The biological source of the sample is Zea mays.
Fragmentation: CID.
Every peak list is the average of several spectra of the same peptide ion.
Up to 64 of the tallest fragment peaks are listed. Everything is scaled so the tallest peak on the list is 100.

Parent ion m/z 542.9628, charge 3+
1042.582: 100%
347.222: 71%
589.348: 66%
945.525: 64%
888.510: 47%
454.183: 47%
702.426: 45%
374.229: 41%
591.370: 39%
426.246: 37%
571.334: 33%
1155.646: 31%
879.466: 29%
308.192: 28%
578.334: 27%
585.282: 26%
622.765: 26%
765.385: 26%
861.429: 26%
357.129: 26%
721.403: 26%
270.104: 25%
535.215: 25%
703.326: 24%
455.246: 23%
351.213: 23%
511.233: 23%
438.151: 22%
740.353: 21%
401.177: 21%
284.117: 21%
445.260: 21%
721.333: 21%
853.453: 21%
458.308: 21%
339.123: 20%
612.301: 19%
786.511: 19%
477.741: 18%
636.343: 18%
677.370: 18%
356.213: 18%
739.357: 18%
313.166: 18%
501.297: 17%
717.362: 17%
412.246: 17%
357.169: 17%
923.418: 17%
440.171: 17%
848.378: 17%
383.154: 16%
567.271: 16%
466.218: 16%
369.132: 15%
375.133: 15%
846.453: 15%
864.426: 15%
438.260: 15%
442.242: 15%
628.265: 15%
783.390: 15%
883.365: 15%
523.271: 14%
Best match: DATSPLPGWIIESLK, almost certain
Modified residues: none; Share of listed intensity explained: 44%; Order not fixed by the main ion series: D1-P5, I11-E12, S13-K15
Peak annotations:
  347.22 y3
  589.35 y5
  702.43 y6
  888.51 y7
  945.53 y8
  1042.58 y9
  1155.65 y10
  578.33 y10++
  585.28 b6
  739.36 b8
  571.33 y5-H2O
  270.10 b3-H2O
  357.13 b4-H2O
  454.18 b5-H2O
  567.27 b6-H2O
  721.33 b8-H2O
  308.19 internal-PLP
  356.21 internal-IIE
  357.17 internal-ATSP